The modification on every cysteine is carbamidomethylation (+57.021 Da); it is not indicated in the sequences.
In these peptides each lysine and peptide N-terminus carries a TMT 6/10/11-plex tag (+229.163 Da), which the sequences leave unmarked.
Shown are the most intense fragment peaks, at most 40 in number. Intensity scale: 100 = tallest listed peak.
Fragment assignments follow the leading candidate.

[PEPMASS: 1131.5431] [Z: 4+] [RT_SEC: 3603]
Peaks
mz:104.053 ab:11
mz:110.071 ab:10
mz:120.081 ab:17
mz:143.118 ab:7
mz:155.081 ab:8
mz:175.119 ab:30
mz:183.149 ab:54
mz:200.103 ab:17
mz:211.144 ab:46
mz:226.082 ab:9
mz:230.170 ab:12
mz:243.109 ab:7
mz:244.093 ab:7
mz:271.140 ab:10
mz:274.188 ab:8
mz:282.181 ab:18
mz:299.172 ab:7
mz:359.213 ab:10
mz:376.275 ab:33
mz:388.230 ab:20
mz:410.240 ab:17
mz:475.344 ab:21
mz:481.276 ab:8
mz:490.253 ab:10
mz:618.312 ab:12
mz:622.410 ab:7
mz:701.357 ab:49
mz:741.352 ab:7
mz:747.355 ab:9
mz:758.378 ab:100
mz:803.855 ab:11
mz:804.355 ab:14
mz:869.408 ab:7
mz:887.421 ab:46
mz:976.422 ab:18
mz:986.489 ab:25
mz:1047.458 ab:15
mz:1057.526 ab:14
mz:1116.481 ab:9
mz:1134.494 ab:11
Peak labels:
- 175.119: y1
- 274.188: y2
- 388.230: y3
- 701.357: y6
- 758.378: y7
- 887.421: y8
- 986.489: y9
- 1057.526: y10
- 359.213: b1
- 490.253: b2
- 618.312: b3
- 747.355: b4
- 976.422: b6
- 1047.458: b7
- 1134.494: b8
- 741.352: y7-NH3
- 869.408: y8-H2O
- 1116.481: b8-H2O
- 155.081: GP internal
- 183.149: PL-CO internal
- 200.103: AQ internal
- 211.144: PL internal
- 226.082: EN-H2O internal
- 243.109: QN internal
- 244.093: EN internal
- 271.140: AQA internal
- 282.181: PLA internal
- 299.172: QAV internal
- 410.240: PLAQ internal
- 481.276: PLAQA internal
- 104.053: imm M
- 110.071: imm H
- 120.081: imm F
- 230.170: cleaved tag
Leading candidate: EMQENDASMQNVVFDYLHATAFQGTPLAQAVEGPSENVR
Confidence: 90%
Modified residues: only the fixed ones
Elemental formula: C192[13C]4H301N52[15N]O66S2
Theoretical neutral mass: 4522.1372 Da
Precursor mass error: +1.3 ppm
Backbone bonds with an ion: 15 of 38
Observed mass: 4522.143 Da

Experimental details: Species of origin: Mus musculus. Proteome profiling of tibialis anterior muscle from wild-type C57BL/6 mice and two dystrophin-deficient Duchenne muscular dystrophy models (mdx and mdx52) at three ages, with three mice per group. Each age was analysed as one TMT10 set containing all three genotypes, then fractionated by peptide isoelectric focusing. Enzymatic digestion was performed using trypsin. The fragmentation method was HCD, and the measurements were made on Q Exactive.